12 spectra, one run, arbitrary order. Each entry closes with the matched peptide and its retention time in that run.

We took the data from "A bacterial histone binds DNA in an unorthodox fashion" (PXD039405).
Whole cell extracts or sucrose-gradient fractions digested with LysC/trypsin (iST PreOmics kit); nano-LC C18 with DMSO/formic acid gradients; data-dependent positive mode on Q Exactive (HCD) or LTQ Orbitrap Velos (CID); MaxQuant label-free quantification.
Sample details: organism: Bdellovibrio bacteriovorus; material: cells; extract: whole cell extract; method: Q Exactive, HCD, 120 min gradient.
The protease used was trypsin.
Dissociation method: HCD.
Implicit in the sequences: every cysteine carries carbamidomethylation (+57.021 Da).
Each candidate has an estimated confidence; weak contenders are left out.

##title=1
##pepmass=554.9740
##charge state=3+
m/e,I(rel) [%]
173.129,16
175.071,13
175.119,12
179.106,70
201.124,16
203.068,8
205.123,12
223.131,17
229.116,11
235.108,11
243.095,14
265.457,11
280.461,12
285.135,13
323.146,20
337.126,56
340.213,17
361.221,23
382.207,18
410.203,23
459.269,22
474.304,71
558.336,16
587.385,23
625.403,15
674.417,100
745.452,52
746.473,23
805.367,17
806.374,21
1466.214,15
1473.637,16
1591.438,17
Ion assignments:
173.13 → SL-CO internal
175.12 → y1
201.12 → SL internal
229.12 → DL internal
361.22 → y3
410.20 → b4-H2O
474.30 → y4
587.39 → y5
674.42 → y6
745.45 → y7
805.37 → b7
ID: EQGLVYDLASLLSVR
Confidence: 99%
Lower-ranked matches: none found
Elution time: 142.2 minutes

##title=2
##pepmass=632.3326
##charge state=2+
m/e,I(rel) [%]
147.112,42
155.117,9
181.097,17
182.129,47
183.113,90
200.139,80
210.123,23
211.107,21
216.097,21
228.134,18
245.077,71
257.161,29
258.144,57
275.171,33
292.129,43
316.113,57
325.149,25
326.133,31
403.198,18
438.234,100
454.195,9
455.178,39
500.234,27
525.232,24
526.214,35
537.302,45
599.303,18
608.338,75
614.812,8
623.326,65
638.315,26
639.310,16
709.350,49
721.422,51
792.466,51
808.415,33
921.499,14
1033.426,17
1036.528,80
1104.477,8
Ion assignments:
147.11 → y1
200.14 → a2
210.12 → b2-H2O
211.11 → b2-NH3
228.13 → b2
245.08 → DE internal
257.16 → y2-H2O
258.14 → y2-NH3
275.17 → y2
292.13 → YQ internal
316.11 → DEA internal
325.15 → b3-H2O
326.13 → b3-NH3
438.23 → y3
454.20 → b4-H2O
455.18 → b4-NH3
525.23 → b5-H2O
526.21 → b5-NH3
537.30 → y4
608.34 → y5
623.33 → precursor-H2O^2
638.32 → b6-H2O
709.35 → b7-H2O
721.42 → y6
792.47 → y7
808.42 → b8-H2O
921.50 → y8
1036.53 → y9
ID: QVDEALAVYQK
Confidence: 99%
Lower-ranked matches: none found
Elution time: 75.5 minutes

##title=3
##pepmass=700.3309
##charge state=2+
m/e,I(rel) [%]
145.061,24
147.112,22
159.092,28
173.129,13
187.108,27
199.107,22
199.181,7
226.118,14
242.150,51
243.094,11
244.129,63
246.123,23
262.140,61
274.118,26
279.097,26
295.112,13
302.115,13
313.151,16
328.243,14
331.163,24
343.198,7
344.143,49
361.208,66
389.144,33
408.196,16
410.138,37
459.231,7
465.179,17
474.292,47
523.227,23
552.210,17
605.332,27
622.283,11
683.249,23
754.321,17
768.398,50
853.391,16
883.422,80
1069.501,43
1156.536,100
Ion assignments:
145.06 → b2
147.11 → y1
159.09 → immonium W
187.11 → VS internal
226.12 → b3-H2O
244.13 → b3
246.12 → SW-CO internal
262.14 → y2
274.12 → SW internal
279.10 → DY internal
295.11 → YM internal
302.12 → WD internal
313.15 → b4-H2O
331.16 → b4
343.20 → y3-H2O
361.21 → y3
389.14 → SWD internal
408.20 → YMI internal
410.14 → DYM internal
465.18 → WDY internal
474.29 → y4
552.21 → SWDY internal
605.33 → y5
768.40 → y6
883.42 → y7
1069.50 → y8
1156.54 → y9
ID: SGVSWDYMIVDK
Confidence: 99%
Lower-ranked matches: none found
Elution time: 120.5 minutes

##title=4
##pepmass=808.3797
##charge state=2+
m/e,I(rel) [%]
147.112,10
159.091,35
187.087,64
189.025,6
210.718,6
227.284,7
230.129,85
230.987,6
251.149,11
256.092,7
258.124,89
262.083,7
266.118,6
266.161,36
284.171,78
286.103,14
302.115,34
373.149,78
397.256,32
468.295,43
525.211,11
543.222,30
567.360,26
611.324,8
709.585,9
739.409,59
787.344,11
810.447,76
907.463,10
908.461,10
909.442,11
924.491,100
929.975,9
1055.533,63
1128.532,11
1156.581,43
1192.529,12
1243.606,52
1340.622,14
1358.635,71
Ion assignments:
147.11 → y1
159.09 → immonium W
230.13 → a2
251.15 → LH internal
258.12 → b2
266.16 → y2-H2O
284.17 → y2
302.12 → WD internal
373.15 → b3
397.26 → y3
468.30 → y4
543.22 → b5-H2O
567.36 → y5
739.41 → y7
810.45 → y8
907.46 → y9-NH3
908.46 → y9-NH3 13C
924.49 → y9
1055.53 → y10
1156.58 → y11
1243.61 → y12
1340.62 → y13-H2O
1358.64 → y13
ID: AWDSTMNAGDVALHK
Confidence: 99%
Lower-ranked matches: none found
Elution time: 81.3 minutes

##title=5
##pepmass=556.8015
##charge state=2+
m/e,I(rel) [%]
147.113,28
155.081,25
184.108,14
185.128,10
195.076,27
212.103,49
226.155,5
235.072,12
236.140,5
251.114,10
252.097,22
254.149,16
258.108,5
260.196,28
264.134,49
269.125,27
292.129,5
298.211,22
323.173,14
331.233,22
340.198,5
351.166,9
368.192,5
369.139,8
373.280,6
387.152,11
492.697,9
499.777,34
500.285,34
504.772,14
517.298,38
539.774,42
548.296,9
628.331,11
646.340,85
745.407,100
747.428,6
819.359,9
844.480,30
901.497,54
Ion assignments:
147.11 → y1
155.08 → PG internal
184.11 → a2
185.13 → AI internal
195.08 → b2-NH3
212.10 → b2
251.11 → b3-H2O
252.10 → b3-NH3
254.15 → PGV internal
258.11 → GEA internal
260.20 → y2
269.13 → b3
331.23 → y3
340.20 → a4
351.17 → b4-NH3
368.19 → b4
387.15 → EGEA internal
499.78 → y10^2
517.30 → y5
628.33 → y6-H2O
646.34 → y6
745.41 → y7
844.48 → y8
901.50 → y9
ID: NPGVVEGEAIK
Confidence: 99%
Lower-ranked matches: none found
Elution time: 57.0 minutes

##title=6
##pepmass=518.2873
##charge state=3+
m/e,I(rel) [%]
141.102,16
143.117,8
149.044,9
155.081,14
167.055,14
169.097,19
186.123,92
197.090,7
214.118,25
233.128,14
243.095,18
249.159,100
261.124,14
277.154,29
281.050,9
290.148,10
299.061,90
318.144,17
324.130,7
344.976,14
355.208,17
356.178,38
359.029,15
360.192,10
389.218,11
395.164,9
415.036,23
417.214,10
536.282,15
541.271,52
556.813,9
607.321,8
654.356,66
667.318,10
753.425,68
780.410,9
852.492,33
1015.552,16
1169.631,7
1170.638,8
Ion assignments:
155.08 → GP internal
186.12 → a2
197.09 → b2-NH3
214.12 → b2
233.13 → PY-CO internal
261.12 → PY internal
318.14 → GPY internal
324.13 → GEH internal
355.21 → y3
360.19 → PYV internal
395.16 → GEHA internal
417.21 → GPYV internal
541.27 → y5
556.81 → y10^2
654.36 → y6
753.43 → y7
852.49 → y8
1015.55 → y9
1169.63 → y11
1170.64 → y11 13C
ID: NVGLGPYVVIGEHAK
Confidence: 99%
Lower-ranked matches: none found
Elution time: 90.8 minutes

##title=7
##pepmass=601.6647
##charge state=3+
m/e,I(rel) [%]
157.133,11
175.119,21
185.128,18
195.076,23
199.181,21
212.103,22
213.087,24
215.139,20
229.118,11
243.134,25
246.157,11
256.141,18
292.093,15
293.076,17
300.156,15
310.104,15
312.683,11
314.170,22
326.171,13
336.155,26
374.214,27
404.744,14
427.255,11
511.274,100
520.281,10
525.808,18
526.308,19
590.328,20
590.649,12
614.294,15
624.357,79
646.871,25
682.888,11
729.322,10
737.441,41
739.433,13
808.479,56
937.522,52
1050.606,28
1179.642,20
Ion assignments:
157.13 → LA-CO internal
175.12 → y1
185.13 → LA internal
195.08 → b2-NH3
212.10 → b2
213.09 → PD internal
215.14 → LE-CO internal
229.12 → DL internal
243.13 → LE internal
246.16 → y2
256.14 → y4^2
300.16 → DLA internal
310.10 → b3-NH3
312.68 → y5^2
314.17 → ALE internal
326.17 → PDL internal
374.21 → y3
404.74 → y7^2
427.26 → LALE internal
511.27 → y4
525.81 → y9^2
526.31 → y9^2 13C
590.33 → y10^2
624.36 → y5
646.87 → y11^2
737.44 → y6
808.48 → y7
937.52 → y8
1050.61 → y9
ID: NPDLALELEALLHQAR
Confidence: 99%
Lower-ranked matches: none found
Elution time: 131.2 minutes

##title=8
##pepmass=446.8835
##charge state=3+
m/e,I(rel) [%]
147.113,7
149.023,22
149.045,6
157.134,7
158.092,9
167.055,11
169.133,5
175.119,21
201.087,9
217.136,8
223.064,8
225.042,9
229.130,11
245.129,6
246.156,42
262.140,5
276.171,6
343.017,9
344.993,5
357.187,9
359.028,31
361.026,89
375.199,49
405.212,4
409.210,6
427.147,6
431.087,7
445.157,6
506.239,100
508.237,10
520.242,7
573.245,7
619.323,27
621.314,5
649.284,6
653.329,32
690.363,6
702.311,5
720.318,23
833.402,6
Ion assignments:
158.09 → y1-NH3
175.12 → y1
201.09 → EA internal
217.14 → LM-CO internal
229.13 → y2-NH3
245.13 → LM internal
246.16 → y2
276.17 → b2
357.19 → y3-H2O
375.20 → y3
405.21 → b3
445.16 → EDEA internal
506.24 → y4
520.24 → b4
619.32 → y5
649.28 → b5
690.36 → y6
702.31 → b6-H2O
720.32 → b6
833.40 → b7
ID: FKEDEALMEAR
Confidence: 99%
Lower-ranked matches: none found
Elution time: 65.3 minutes

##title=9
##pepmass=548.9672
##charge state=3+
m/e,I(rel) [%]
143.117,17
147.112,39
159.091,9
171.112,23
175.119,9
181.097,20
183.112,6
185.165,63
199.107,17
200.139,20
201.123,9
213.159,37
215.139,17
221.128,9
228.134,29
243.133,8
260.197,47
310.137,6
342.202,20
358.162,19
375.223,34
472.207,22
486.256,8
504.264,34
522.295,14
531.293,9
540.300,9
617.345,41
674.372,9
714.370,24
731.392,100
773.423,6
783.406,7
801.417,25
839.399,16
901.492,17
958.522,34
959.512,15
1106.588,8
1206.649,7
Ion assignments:
143.12 → GI-CO internal
147.11 → y1
171.11 → GI internal
181.10 → PT-H2O internal
185.17 → a2
199.11 → PT internal
200.14 → IN-CO internal
213.16 → b2
215.14 → LE-CO internal
228.13 → IN internal
243.13 → LE internal
260.20 → y2
342.20 → b3
358.16 → LED internal
375.22 → y3
486.26 → y4-H2O
504.26 → y4
522.30 → b5-H2O
540.30 → b5
617.35 → y5
714.37 → y6-NH3
731.39 → y6
783.41 → b8-H2O
801.42 → b8
901.49 → y8
958.52 → y9
1206.65 → y11
ID: VLEPTFGGINLEDIK
Confidence: 99%
Lower-ranked matches: none found
Elution time: 126.9 minutes

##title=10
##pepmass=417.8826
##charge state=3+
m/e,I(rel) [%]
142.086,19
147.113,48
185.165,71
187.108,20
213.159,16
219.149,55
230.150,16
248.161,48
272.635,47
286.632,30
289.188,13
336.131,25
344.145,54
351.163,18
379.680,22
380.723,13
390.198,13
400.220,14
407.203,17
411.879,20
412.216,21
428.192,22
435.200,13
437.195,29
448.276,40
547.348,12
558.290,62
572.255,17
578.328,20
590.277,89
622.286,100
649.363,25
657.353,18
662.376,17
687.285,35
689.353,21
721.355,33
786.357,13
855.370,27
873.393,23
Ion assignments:
147.11 → y1
187.11 → VS internal
230.15 → y2-H2O
248.16 → y2
286.63 → b5-H2O^2
336.13 → b3-H2O
344.15 → b6-H2O^2
400.22 → y7^2
411.88 → precursor-H2O^3
412.22 → precursor-H2O^3 13C
435.20 → b4-H2O
437.20 → b8-H2O^2
448.28 → y4
547.35 → y5
572.26 → b5-H2O
590.28 → b5
662.38 → y6
687.29 → b6-H2O
786.36 → b7-H2O
873.39 → b8-H2O
ID: ESHVHDVSITK
Confidence: 99%
Lower-ranked matches: none found
Elution time: 37.0 minutes

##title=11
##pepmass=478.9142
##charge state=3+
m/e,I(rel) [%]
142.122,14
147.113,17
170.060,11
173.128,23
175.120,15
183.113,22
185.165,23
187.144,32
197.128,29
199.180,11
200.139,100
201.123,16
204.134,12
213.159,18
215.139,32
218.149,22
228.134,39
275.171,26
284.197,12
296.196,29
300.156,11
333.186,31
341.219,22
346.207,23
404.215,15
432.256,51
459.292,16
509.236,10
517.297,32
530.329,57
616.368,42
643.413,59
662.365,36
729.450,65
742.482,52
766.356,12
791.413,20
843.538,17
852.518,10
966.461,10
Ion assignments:
173.13 → a2
175.12 → y1
183.11 → b2-H2O
201.12 → b2
333.19 → y3
432.26 → y4
662.37 → y6
791.41 → y7
ID: LSDTQVEMVVSAR
Confidence: 99%
Lower-ranked matches: none found
Probably co-isolated: LTVIALAAGK, charge 2, m/z 478.81; its peaks: y1 147.11, y2 204.13, b2 215.14, y3 275.17, y4 346.21, y5 459.29, y6 530.33, y7 643.41, y8 742.48
Elution time: 93.3 minutes

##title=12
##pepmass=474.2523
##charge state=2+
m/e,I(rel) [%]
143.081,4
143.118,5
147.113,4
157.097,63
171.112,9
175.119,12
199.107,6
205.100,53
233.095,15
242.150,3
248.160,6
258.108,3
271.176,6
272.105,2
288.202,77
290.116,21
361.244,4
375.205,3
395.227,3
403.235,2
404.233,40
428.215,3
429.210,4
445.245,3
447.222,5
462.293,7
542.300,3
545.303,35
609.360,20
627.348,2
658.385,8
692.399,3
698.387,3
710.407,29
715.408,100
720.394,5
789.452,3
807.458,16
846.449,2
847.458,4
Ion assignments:
143.08 → AA internal
143.12 → GI-CO internal
171.11 → GI internal
175.12 → y1
205.10 → a2
233.10 → b2
242.15 → GIA internal
258.11 → AAD internal
271.18 → y2-NH3
272.11 → b3-H2O
288.20 → y2
290.12 → b3
545.30 → y5
658.39 → y6
698.39 → y7-NH3
715.41 → y7
846.45 → y8
ID: TMGIAADIR
Confidence: 99%
Lower-ranked matches: none found
Elution time: 74.2 minutes